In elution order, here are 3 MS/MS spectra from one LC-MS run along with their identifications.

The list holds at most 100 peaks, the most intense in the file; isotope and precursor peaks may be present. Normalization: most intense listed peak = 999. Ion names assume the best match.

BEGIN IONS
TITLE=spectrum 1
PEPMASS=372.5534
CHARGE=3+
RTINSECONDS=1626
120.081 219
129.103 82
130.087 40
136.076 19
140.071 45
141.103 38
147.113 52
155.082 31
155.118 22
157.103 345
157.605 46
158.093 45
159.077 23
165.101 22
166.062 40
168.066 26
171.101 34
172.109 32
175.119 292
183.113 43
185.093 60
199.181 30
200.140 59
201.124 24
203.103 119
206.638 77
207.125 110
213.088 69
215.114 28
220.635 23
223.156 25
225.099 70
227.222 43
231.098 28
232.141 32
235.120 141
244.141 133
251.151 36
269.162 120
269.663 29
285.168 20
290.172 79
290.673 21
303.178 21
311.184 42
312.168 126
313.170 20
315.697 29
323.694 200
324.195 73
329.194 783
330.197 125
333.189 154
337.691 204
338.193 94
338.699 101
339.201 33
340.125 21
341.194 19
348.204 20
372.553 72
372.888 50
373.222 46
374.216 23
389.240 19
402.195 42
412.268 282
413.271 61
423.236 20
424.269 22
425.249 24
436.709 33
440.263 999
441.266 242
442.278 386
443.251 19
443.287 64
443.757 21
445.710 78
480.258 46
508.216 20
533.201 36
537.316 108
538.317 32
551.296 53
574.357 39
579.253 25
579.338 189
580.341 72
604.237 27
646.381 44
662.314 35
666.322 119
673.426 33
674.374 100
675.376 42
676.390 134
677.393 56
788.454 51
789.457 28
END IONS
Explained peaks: 175.119 y1 +R, 232.141 y2 +G, 329.194 y3 +P, 165.101 y3(2+), 442.278 y4 +L, 579.338 y5 +H, 290.172 y5(2+), 676.390 y6 +P, 244.141 b2 +RS, 341.194 b3 +P, 171.101 b3(2+), 440.263 b4 +V, 220.635 b4(2+), 537.316 b5 +P, 269.162 b5(2+), 674.374 b6 +H, 337.691 b6(2+), 158.093 y1-NH3, 215.114 y2-NH3, 311.184 y3-H2O, 312.168 y3-NH3, 424.269 y4-H2O, 425.249 y4-NH3, 423.236 b4-NH3, 412.268 a4, 646.381 a6, 372.553 p(3+), 155.082 int PG, 185.093 int SP, 207.125 int PH-CO, 223.156 int HL-CO, 235.120 int PH, 251.151 int HL, 348.204 int PHL, 269.663 b5(2+)+i, 290.673 y5(2+)+i, 313.170 y3-NH3+i, 330.197 y3+i, 338.193 b6(2+)+i, 372.888 p(3+)+i, 373.222 p(3+)+2i, 413.271 a4+i, 441.266 b4+i, 538.317 b5+i, 580.341 y5+i, 675.376 b6+i, 677.393 y6+i
Best match: RSPVPHLPGR
Conf.: confident
Lower-ranked matches: none in contention

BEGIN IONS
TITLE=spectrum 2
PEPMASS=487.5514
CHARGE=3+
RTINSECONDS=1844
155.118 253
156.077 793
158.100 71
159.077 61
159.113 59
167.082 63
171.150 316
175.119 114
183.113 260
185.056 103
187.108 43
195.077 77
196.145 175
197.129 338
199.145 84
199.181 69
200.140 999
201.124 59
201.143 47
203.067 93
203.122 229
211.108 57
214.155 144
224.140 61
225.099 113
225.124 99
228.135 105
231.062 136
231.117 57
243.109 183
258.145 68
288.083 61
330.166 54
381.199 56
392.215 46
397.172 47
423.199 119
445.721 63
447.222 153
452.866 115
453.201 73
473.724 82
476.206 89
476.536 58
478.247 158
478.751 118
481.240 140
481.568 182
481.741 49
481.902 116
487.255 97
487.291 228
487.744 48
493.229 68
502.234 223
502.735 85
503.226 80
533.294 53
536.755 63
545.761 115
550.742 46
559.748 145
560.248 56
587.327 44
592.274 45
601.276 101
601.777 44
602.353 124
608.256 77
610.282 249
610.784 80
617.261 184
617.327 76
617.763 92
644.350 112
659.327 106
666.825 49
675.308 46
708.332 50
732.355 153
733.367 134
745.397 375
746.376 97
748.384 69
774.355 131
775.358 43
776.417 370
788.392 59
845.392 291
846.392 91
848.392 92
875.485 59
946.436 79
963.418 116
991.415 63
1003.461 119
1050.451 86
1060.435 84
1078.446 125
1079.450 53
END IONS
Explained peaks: 156.077 y1 +H, 243.109 y2 +S, 503.226 y4 +PY, 659.327 y5 +R, 330.166 y5(2+), 774.355 y6 +D, 845.392 y7 +A, 423.199 y7(2+), 946.436 y8 +T, 473.724 y8(2+), 1003.461 y9 +G, 502.234 y9(2+), 559.748 y10(2+) +D, 617.261 y11(2+) +D, 228.135 b2 +NI, 225.099 y2-H2O, 493.229 y9-H2O(2+), 550.742 y10-H2O(2+), 608.256 y11-H2O(2+), 211.108 b2-NH3, 200.140 a2, 288.083 int DDG, 201.143 a2+i, 502.735 y9(2+)+i, 560.248 y10(2+)+i, 617.763 y11(2+)+i, 775.358 y6+i, 846.392 y7+i
Best match: NIDDGTADRPYSH
Conf.: confident
Lower-ranked matches: none in contention

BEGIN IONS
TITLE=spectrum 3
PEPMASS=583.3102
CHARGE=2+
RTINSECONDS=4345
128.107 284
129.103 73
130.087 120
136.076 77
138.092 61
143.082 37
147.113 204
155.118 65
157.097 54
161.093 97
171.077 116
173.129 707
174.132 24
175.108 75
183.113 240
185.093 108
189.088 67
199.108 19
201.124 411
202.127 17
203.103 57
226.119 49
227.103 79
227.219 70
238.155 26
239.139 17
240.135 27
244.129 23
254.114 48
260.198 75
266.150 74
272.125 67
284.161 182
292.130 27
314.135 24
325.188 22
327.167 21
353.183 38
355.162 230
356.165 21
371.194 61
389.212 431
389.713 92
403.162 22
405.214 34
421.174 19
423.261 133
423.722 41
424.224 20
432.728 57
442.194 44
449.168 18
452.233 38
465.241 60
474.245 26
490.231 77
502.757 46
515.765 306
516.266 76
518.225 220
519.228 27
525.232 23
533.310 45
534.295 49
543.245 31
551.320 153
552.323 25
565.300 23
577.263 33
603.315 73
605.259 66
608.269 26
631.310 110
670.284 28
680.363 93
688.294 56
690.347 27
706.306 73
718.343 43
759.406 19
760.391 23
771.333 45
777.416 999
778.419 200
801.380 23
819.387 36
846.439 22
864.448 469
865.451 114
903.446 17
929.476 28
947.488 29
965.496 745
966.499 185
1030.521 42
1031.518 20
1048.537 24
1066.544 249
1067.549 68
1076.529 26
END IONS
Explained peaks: 147.113 y1 +K, 260.198 y2 +I, 423.261 y3 +Y, 551.320 y4 +Q, 680.363 y5 +E, 777.416 y6 +P, 389.212 y6(2+), 864.448 y7 +S, 432.728 y7(2+), 965.496 y8 +T, 1066.544 y9 +T, 201.124 b2 +VT, 129.103 y1-H2O, 130.087 y1-NH3, 533.310 y4-H2O, 534.295 y4-NH3, 759.406 y6-H2O, 760.391 y6-NH3, 846.439 y7-H2O, 423.722 y7-H2O(2+), 947.488 y8-H2O, 474.245 y8-H2O(2+), 1048.537 y9-H2O, 183.113 b2-H2O, 284.161 b3-H2O, 371.194 b4-H2O, 173.129 a2, 157.097 int SP-CO, 161.093 int TS-CO, 171.077 int TS-H2O, 175.108 int TT-CO, 185.093 int SP, 189.088 int TS, 199.108 int PE-CO, 203.103 int TT, 227.103 int PE, 292.130 int QY, 314.135 int SPE, 355.162 int PEQ, 403.162 int EQY-H2O, 405.214 int QYI, 421.174 int EQY, 442.194 int SPEQ, 518.225 int PEQY, 631.310 int PEQYI, 136.076 Y immonium, 174.132 a2+i, 202.127 b2+i, 356.165 int PEQ+i, 389.713 y6(2+)+i, 424.224 y7-H2O(2+)+i, 519.228 int PEQY+i, 552.323 y4+i, 778.419 y6+i, 865.451 y7+i, 966.499 y8+i, 1067.549 y9+i
Best match: VTTSPEQYIK
Conf.: confident
Lower-ranked matches: none in contention

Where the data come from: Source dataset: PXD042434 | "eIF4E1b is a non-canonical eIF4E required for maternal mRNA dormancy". The origin of the sample is Danio rerio. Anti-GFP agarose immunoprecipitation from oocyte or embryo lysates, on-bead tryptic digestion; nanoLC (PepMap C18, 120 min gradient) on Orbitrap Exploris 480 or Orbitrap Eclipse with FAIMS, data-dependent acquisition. Cleaved with trypsin. Note that fragmentation was by HCD.